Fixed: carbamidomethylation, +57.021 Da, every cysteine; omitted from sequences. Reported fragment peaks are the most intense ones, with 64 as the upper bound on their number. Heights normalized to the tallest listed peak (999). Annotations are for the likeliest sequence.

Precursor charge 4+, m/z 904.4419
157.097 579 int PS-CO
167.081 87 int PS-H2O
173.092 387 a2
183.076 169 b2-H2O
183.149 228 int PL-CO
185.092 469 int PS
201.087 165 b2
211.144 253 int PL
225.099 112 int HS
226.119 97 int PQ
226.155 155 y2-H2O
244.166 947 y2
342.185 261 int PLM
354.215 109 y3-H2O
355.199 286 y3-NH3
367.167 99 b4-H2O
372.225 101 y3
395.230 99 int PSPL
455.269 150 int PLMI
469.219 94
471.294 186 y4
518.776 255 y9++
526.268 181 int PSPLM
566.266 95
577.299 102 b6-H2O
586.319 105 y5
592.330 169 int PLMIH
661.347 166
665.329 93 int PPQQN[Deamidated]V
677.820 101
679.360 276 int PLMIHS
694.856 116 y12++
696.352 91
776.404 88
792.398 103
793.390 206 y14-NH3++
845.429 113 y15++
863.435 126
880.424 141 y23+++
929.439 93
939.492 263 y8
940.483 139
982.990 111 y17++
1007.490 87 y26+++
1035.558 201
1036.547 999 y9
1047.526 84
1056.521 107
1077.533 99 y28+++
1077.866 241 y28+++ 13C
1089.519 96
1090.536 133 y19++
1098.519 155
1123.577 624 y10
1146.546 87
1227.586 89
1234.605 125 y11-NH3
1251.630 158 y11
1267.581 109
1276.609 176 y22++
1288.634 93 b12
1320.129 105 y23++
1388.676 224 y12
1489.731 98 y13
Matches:
1. EAPSPLMIHSPQM[Oxidation]SQFQSLTHQSPPQQN[Deamidated]VQPK | probable
Mods: oxidation on M13 and deamidation on N28 | Monoisotopic mass: 3613.7294 Da | Mass error: +2.5 ppm | Share of listed intensity explained: 83% | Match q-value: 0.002 | Taxon: Homo sapiens | Stretches of unproven order: E1-A2, P3-S4, P5-L6, M7-H9, P11-Q12, S14-Q15, F16-Q17, S18-L19, P25-Q27, P31-K32

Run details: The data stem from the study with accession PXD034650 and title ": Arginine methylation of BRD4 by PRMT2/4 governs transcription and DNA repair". Origin (species): Homo sapiens. Conditions of this sample: strain: HEK293T; material: Myc-BRD4 immunoprecipitate gel band; genotype: overexpression of Myc-BRD4. Cleaved with trypsin. Fragmentation: HCD; instrument: Orbitrap Fusion Lumos.